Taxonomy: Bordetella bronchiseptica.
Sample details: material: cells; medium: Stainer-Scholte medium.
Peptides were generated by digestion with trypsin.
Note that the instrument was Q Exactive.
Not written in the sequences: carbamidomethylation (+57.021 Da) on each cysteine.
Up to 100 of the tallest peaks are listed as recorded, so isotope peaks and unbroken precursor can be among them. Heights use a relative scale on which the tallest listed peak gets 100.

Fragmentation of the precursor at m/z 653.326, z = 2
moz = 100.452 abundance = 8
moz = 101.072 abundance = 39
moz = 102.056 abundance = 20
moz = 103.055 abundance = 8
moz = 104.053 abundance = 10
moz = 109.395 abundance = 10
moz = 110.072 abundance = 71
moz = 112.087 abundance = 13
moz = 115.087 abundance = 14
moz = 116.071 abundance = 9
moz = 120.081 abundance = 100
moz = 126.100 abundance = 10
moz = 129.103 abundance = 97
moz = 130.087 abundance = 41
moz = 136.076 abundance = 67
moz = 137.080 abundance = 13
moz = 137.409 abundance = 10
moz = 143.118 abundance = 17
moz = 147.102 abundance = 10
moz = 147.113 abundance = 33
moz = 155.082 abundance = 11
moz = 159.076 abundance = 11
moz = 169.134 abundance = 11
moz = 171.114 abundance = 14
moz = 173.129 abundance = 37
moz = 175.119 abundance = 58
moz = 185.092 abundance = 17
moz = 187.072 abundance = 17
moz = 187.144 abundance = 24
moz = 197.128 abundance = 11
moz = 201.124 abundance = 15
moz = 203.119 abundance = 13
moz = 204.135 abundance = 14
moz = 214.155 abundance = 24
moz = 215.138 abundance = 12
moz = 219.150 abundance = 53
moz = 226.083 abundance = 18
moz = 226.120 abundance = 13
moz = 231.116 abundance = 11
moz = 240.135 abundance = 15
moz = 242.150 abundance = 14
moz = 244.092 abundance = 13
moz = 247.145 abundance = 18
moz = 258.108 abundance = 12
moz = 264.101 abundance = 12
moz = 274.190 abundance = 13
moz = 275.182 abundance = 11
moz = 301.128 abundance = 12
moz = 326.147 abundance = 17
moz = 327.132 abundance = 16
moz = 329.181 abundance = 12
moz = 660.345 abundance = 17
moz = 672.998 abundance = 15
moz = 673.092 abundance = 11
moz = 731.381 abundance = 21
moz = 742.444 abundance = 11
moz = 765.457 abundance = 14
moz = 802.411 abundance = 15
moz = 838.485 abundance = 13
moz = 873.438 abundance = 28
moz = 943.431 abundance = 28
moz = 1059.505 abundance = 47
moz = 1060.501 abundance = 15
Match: FVADAAAQEEVR - very strong, 99%
Monoisotopic mass: 1304.6361 Da | Explained intensity: 34% | Bond coverage: 7 of 11 | Stretches of unproven order: F1-V2, A3-D4, Q8-E10
Annotated peaks: 175.119 = y1 | 274.190 = y2 | 660.345 = y5 | 731.381 = y6 | 802.411 = y7 | 873.438 = y8 | 1059.505 = y10 | 247.145 = b2 | 219.150 = a2 | 258.108 = int ADA | 101.072 = Imm-Q | 102.056 = Imm-E | 112.087 = Imm-R-NH3 | 120.081 = Imm-F | 1060.501 = y10 isotope